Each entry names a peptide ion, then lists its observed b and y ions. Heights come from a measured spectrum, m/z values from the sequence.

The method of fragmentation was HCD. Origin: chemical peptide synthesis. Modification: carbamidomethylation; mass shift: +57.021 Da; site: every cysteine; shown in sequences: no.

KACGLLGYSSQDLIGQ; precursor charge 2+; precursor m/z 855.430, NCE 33
147.076	709	y1
200.139	60	b2
204.098	999	y2
317.182	240	y3
360.170	90	b3
417.191	40	b4
430.266	20	y4
432.226	30	b8(2+)
475.742	50	b9(2+)
519.258	10	b10(2+)
530.276	330	b5
545.293	10	y5
583.287	30	b11(2+)
640.801	290	b12(2+)
643.360	539	b6
673.352	10	y6
697.343	40	b13(2+)
700.381	190	b7
847.416	30	y8
863.444	470	b8
950.476	240	b9
1037.508	80	b10
1165.567	40	b11
1280.594	410	b12
1393.678	180	b13
1506.762	30	b14

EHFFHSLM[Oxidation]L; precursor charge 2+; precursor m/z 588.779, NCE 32
132.102	120	y1
267.109	999	b2
279.137	609	y2
349.656	290	b5(2+)
393.172	549	b6(2+)
414.177	410	b3
449.714	200	b7(2+)
523.232	250	b8(2+)
561.246	160	b4
616.312	230	y5
698.305	150	b5
785.337	250	b6
910.449	360	y7

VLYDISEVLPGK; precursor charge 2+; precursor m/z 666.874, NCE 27
147.113	30	y1
204.134	60	y2
213.160	649	b2
301.187	999	y3
376.223	50	b3
414.271	220	y4
421.753	20	y8(2+)
491.250	190	b4
513.340	70	y5
560.798	70	y10(2+)
604.334	50	b5
617.340	20	y11(2+)
642.382	90	y6
691.366	20	b6
729.414	420	y7
820.409	100	b7
842.498	180	y8
919.477	50	b8
957.525	290	y9
1032.561	20	b9
1120.589	629	y10
1233.672	50	y11

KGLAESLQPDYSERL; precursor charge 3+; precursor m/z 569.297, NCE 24
288.203	10	y2
293.663	10	b6(2+)
334.174	20	y5(2+)
350.205	70	b7(2+)
370.245	20	b4
414.235	90	b8(2+)
417.246	30	y3
440.214	999	y7(2+)
499.287	60	b5
504.278	130	y4
586.320	290	b6
667.341	170	y5
699.404	400	b7
782.368	80	y6
827.462	370	b8
879.421	809	y7
1039.542	20	b10